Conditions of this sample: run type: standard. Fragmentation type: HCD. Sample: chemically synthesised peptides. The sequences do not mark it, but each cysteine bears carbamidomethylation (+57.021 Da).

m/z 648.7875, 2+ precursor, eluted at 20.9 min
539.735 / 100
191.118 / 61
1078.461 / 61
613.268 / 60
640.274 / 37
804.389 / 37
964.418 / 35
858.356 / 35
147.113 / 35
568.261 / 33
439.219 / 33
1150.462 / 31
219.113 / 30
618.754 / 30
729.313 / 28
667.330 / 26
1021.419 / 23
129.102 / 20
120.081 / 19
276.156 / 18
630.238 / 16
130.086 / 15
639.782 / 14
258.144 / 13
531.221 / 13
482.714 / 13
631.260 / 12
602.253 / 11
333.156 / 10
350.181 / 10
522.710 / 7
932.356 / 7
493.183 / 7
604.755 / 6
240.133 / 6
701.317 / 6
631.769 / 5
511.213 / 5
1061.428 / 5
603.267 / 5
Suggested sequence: AFNCHVEYEK
Estimated confidence: 99%
PTMs: only the fixed ones | Molecular formula: C57H81N15O18S | Monoisotopic mass: 1295.5605 Da | Explained intensity: 88% | Observed mass: 1295.560 Da
Peak labels:
- 147.113: y1
- 276.156: y2
- 439.219: y3
- 568.261: y4
- 667.330: y5
- 804.389: y6
- 964.418: y7
- 482.714: y7++
- 1078.461: y8
- 539.735: y8++
- 613.268: y9++
- 219.113: b2
- 333.156: b3
- 493.183: b4
- 729.313: b6
- 858.356: b7
- 1021.419: b8
- 511.213: b8++
- 1150.462: b9
- 129.102: y1-H2O
- 130.086: y1-NH3
- 258.144: y2-H2O
- 1061.428: y8-NH3
- 531.221: y8-NH3++
- 604.755: y9-NH3++
- 191.118: a2
- 701.317: a6
- 639.782: p-H2O++
- 640.274: p-NH3++
- 120.081: F immonium